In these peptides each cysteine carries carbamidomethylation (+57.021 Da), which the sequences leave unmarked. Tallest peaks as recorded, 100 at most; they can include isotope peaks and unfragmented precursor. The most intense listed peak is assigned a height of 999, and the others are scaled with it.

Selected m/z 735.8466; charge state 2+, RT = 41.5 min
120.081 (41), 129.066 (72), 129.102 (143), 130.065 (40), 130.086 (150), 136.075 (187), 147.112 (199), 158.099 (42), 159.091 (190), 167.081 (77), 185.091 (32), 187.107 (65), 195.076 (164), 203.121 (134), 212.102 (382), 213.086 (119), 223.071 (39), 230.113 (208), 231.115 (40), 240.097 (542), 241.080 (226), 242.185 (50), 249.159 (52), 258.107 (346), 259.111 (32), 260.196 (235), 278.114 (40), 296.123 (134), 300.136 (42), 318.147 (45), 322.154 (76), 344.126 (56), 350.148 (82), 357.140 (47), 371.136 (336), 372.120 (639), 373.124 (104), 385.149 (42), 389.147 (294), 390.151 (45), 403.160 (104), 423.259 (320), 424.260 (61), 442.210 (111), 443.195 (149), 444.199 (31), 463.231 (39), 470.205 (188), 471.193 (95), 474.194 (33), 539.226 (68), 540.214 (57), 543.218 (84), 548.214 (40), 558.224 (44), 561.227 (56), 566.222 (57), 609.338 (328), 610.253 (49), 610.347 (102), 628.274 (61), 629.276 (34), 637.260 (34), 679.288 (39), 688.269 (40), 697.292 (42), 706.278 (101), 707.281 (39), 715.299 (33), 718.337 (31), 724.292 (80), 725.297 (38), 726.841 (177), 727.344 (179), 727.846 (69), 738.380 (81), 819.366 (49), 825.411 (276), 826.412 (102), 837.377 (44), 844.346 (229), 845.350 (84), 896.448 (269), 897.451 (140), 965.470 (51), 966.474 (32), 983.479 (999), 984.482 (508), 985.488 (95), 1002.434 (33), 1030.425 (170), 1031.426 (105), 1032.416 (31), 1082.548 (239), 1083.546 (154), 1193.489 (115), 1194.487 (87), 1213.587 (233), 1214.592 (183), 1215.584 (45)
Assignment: QEMVSASEWYLK, 99%
Chemical formula: C66H99N15O21S | Backbone bonds with an ion: 10 of 11 | Protein: 4-hydroxyphenylpyruvate dioxygenase (HPD, P32754) | Residues: 191-202 | Organism: Homo sapiens | Measured neutral mass: 1469.679 Da | Stretches of unproven order: Q1-E2
Identified fragments:
mz,ion
129.10,y1-H2O
130.09,y1-NH3
136.08,imm Y
147.11,y1
159.09,imm W
187.11,int VS
203.12,int MV-CO
230.11,a2
231.12,int MV
240.10,b2-H2O
241.08,b2-NH3
242.19,y2-H2O
258.11,b2
259.11,b2 isotope
260.20,y2
300.14,int MVS-H2O
318.15,int MVS
322.15,int WY-CO
350.15,int WY
371.14,b3-H2O
372.12,b3-NH3
373.12,b3-NH3 isotope
385.15,int SEW-H2O
389.15,b3
390.15,b3 isotope
403.16,int SEW
423.26,y3
424.26,y3 isotope
463.23,int WYL
470.21,b4-H2O
471.19,b4-NH3
474.19,int ASEW
558.22,b5-NH3
566.22,int SEWY
609.34,y4
610.35,y4 isotope
628.27,b6-H2O
629.28,b6-H2O isotope
715.30,b7-H2O
726.84,parent-H2O++
727.34,parent-H2O++ isotope
727.85,parent-H2O++ 2nd isotope
738.38,y5
825.41,y6
826.41,y6 isotope
844.35,b8-H2O
845.35,b8-H2O isotope
896.45,y7
897.45,y7 isotope
965.47,y8-H2O
966.47,y8-H2O isotope
983.48,y8
984.48,y8 isotope
985.49,y8 2nd isotope
1030.43,b9-H2O
1031.43,b9-H2O isotope
1082.55,y9
1083.55,y9 isotope
1193.49,b10-H2O
1194.49,b10-H2O isotope
1213.59,y10
1214.59,y10 isotope

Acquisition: The sample was obtained from Homo sapiens. Fragmentation mode: HCD.